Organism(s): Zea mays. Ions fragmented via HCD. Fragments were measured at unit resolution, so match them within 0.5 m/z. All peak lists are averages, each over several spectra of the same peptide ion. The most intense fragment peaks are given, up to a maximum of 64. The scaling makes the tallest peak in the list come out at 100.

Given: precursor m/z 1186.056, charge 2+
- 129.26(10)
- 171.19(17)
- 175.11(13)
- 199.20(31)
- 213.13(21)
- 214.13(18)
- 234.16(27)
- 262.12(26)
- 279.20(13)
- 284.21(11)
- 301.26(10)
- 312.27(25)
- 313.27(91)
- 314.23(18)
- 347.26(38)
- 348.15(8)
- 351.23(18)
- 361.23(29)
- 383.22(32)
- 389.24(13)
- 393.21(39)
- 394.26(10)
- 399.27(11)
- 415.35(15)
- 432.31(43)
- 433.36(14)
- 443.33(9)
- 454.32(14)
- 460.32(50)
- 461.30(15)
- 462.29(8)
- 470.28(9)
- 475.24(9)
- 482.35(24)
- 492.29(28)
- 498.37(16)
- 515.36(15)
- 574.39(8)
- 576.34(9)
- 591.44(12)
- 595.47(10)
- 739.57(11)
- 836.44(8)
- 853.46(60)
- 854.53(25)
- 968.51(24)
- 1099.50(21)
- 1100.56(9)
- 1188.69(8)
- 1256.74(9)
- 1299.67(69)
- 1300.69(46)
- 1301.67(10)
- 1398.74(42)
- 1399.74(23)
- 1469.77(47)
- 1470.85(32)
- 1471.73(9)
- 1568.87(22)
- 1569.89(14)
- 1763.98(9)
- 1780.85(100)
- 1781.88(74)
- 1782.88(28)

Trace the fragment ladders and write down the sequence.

Converting the precursor at m/z 1186.056 (2+) to neutral mass gives 2370.097 Da.

The y ions, taken from the C-terminus, build up from water plus a proton (19.018):
y1 175.11: +156.09 = R
y3 347.26: +172.15 = tentatively A + T, or D + G, order unknown
y4 462.29: +115.03 = D
y5 576.34: +114.05 = N
y6 739.57: +163.23 = Y
y7 853.46: +113.89 = N
y8 968.51: +115.05 = D
y9 1099.50: +130.99 = M
y11 1299.67: +200.17 = tentatively A + E, or C + P, or L/I + S, or T + V, order unknown
y12 1398.74: +99.07 = V
y13 1469.77: +71.03 = A
y14 1568.87: +99.10 = V
y16 1780.85: +211.98 = tentatively D + P, or L/I + V, order unknown
From the final y ion to the whole peptide (MH+): 590.25 = a stretch that the mass alone does not identify

b series (read from the N-terminus; start 1.007, a proton):
b2 199.20: +198.19 = tentatively P + T, or V + V, order unknown
b3 313.27: +114.07 = N
b4 460.32: +147.05 = F
b5 591.44: +131.12 = M

Reading, N- to C-terminus: [198.19 Da]NFM[211.98 Da]VAV[200.17 Da]MDNYND[172.15 Da]R (unresolved stretches are given as masses).

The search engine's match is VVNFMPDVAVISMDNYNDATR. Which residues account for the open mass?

- VV: calculated 198.137, observed 198.19
- PD: calculated 212.080, observed 211.98
- IS: calculated 200.116, observed 200.17
- AT: calculated 172.085, observed 172.15
Whole peptide: calculated 2370.098 Da, measured 2370.097.

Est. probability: 99%
Assigned peaks:
mz,ion
171.19,a2
175.11,y1
199.20,b2
313.27,b3
347.26,y3
432.31,a4
443.33,b4-NH3
460.32,b4
461.30,b4 isotope
462.29,y4
574.39,b5-NH3
576.34,y5
591.44,b5
739.57,y6
836.44,y7-NH3
853.46,y7
854.53,y7 isotope
968.51,y8
1099.50,y9
1100.56,y9 isotope
1299.67,y11
1300.69,y11 isotope
1398.74,y12
1399.74,y12 isotope
1469.77,y13
1470.85,y13 isotope
1568.87,y14
1569.89,y14 isotope
1780.85,y16
1781.88,y16 isotope